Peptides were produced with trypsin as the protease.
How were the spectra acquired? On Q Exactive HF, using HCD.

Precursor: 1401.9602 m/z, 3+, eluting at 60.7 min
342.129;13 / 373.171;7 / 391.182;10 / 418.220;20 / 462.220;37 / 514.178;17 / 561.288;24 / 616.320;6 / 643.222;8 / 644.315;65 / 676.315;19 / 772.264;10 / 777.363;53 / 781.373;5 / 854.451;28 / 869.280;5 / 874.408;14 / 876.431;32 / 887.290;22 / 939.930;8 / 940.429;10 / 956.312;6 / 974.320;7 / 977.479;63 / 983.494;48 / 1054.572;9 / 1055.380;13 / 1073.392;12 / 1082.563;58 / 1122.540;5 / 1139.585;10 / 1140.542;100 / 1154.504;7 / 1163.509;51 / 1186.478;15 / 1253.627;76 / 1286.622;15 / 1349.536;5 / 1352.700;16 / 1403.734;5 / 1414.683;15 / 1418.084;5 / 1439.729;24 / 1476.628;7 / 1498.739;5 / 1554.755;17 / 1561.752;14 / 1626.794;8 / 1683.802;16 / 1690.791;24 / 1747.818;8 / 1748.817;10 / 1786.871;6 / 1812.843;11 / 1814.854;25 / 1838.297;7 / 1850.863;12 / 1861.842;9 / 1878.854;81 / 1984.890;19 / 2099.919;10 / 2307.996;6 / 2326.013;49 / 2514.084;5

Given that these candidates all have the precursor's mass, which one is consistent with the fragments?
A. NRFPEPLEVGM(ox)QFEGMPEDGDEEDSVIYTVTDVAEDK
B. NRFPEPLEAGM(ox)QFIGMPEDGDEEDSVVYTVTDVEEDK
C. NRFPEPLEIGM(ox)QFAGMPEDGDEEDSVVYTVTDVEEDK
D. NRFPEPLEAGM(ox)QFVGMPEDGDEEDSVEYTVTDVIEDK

Which one? A, NRFPEPLEVGM(ox)QFEGMPEDGDEEDSVIYTVTDVAEDK.

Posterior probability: 0.99
What each peak is:
ion	m/z
internal-PED	342.129
y3-H2O	373.171
y3	391.182
b3	418.220
y4	462.220
internal-PEDGD	514.178
y5	561.288
a5	616.320
internal-PEDGDE	643.222
b5	644.315
y6	676.315
y7	777.363
b13^2	781.373
b7	854.451
b15^2	874.408
y8	876.431
b16^2	939.930
b16^2 isotope	940.429
y9	977.479
b8	983.494
a9	1054.572
b9	1082.563
b10	1139.585
y10	1140.542
y21-H2O^2	1154.504
y21^2	1163.509
y11	1253.627
b11	1286.622
y12	1352.700
b12	1414.683
b25-NH3^2	1418.084
y13	1439.729
y14	1554.755
b13	1561.752
b14-CH4SO	1626.794
y15	1683.802
b14	1690.791
b15	1747.818
b15 isotope	1748.817
y16	1812.843
b16-CH4SO	1814.854
a16	1850.863
b16-NH3	1861.842
b16	1878.854
y18	1984.890
y19	2099.919
y21-H2O	2307.996
y21	2326.013
y23	2514.084